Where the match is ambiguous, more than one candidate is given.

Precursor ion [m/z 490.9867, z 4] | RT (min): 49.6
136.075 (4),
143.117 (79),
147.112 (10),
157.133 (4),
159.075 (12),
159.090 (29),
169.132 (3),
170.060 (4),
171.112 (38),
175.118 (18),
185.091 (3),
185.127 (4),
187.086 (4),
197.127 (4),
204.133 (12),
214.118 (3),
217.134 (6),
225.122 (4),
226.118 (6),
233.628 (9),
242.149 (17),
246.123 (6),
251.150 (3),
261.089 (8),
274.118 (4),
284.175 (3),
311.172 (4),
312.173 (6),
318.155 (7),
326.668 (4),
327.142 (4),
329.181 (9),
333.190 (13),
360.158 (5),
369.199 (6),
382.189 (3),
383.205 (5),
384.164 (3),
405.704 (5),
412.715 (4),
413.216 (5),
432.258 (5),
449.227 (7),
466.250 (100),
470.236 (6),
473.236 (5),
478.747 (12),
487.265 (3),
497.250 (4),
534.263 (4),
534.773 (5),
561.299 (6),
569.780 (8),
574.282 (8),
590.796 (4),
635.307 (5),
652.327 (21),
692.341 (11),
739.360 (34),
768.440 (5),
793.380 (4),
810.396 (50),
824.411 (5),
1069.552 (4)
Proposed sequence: KPEKPM[Oxidation]DPQAMMEVWK
Certainty: 0.98
Other possibilities: -
Monoisotopic mass: 1959.9257 Da
Explained intensity: 17%
Bonds covered: 9 of 15
Protein's organism: Nitrospira moscoviensis
Neutral mass: 1959.918 Da
Assigned peaks: [(147.112, "y1"), (159.090, "imm(W)"), (242.149, "b4(2+)"), (333.190, "y2"), (432.258, "y3"), (470.236, "b8(2+)"), (534.263, "b9(2+)"), (561.299, "y4"), (569.780, "b10(2+)"), (635.307, "b11(2+)"), (692.341, "y5")]

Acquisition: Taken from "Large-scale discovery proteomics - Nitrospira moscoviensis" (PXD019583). The sample under study is from Nitrospira moscoviensis. Conditions of this sample: run type: fraction series; strain: M-1; genome: NZ_CP011801.1; material: cells; medium: NOB mineral salts medium with nitrite; setting: membrane bioreactor, steady state; extract: soluble protein fraction, high pH reversed-phase fractionated; fraction: high pH fraction 6. enzyme=trypsin. Spectra were acquired on Q Exactive.